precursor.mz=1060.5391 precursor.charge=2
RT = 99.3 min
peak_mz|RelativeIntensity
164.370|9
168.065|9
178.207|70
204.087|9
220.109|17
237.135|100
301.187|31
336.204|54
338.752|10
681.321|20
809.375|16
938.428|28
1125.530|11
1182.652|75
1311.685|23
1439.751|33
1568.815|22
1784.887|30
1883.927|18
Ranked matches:
#1 VHVSEEGAEPEAMLQVLGPK (90%)
Formula: C92H150N24O31S
Explained intensity: 77%
Order not shown by the fragments: V1-H2, S4-E5, G7-A8, P10-L17, G18-K20
Peak labels: 301.187 -> y3, 1182.652 -> y11, 1311.685 -> y12, 1439.751 -> y14, 1568.815 -> y15, 1784.887 -> y17, 1883.927 -> y18, 237.135 -> b2, 336.204 -> b3, 681.321 -> b6, 809.375 -> b8, 938.428 -> b9

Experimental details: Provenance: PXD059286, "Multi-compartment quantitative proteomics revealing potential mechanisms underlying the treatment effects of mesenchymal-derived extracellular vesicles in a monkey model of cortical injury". Taxon: Macaca mulatta. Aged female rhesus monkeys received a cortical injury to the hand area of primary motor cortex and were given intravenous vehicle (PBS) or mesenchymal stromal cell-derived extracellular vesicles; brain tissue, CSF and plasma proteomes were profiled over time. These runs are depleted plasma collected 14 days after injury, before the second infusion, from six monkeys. The protein sample was treated with trypsin for digestion. The fragmentation method was HCD, and the measurements were made on Orbitrap Fusion Lumos.